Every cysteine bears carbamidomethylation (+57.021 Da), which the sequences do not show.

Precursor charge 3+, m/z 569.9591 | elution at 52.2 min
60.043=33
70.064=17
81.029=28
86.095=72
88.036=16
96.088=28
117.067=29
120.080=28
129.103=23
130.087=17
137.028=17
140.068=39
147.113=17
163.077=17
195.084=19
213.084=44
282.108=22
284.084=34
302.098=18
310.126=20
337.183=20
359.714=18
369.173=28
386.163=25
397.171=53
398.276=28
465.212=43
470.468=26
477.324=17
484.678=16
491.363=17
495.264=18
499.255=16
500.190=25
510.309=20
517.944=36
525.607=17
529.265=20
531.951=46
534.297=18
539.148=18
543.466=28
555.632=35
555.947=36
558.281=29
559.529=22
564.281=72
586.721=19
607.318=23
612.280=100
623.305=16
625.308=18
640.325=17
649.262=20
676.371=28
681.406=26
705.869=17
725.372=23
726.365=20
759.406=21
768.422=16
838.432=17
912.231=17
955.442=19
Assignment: not identified

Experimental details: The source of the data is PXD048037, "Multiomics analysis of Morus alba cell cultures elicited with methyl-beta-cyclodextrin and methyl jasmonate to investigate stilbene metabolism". The biological source of the sample is Morus alba. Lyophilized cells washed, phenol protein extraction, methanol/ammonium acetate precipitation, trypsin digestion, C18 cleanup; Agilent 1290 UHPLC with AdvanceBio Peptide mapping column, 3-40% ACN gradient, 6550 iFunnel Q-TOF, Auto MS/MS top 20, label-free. Sample conditions: material: suspension culture cells; extract: total protein, phenol extraction, tryptic digest. Protein cleavage by trypsin. The measurements used 6550 iFunnel Q-TOF LC/MS as the mass spectrometer and CID for fragmentation.